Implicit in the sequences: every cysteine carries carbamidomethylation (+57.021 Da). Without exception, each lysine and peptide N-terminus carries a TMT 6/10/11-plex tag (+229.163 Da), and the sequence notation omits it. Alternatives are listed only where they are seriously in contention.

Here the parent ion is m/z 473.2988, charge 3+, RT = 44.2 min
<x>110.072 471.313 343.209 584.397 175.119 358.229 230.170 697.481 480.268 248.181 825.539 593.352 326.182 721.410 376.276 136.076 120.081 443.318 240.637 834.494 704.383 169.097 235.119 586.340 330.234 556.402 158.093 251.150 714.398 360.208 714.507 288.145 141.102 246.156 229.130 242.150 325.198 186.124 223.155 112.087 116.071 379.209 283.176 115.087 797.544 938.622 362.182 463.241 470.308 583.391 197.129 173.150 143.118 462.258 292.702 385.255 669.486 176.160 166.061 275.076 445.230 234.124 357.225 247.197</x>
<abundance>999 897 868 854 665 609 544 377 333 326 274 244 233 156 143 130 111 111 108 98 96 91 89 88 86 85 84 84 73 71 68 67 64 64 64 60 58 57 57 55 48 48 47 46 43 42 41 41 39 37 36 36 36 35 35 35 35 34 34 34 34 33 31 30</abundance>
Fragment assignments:
175.12 y1
246.16 y2
343.21 y3
480.27 y4
240.64 y4^2+
593.35 y5
721.41 y6
834.49 y7
358.23 b1
471.31 b2
584.40 b3
697.48 b4
825.54 b5
938.62 b6
158.09 y1-17
229.13 y2-17
325.20 y3-18
326.18 y3-17
462.26 y4-18
463.24 y4-17
704.38 y6-17
330.23 a1
443.32 a2
556.40 a3
669.49 a4
797.54 a5
141.10 internal PA-28
169.10 internal PA
223.16 internal LH-28
235.12 internal HP
242.15 internal LQ
251.15 internal LH
379.21 internal QLH
110.07 immonium H
112.09 immonium R-17
230.17 intact tag
Candidates:
#1 QLLLQLHPAR - 99%
Mods: only the fixed ones
Cleavages seen: 9 of 9
Order not shown by the fragments: none

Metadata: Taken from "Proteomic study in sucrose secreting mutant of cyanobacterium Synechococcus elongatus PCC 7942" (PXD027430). The sample was prepared from Synechococcus elongatus PCC 7942 = FACHB-805. Experimental condition: strain: PCC 7942. Enzyme: trypsin. Measured on Q Exactive HF.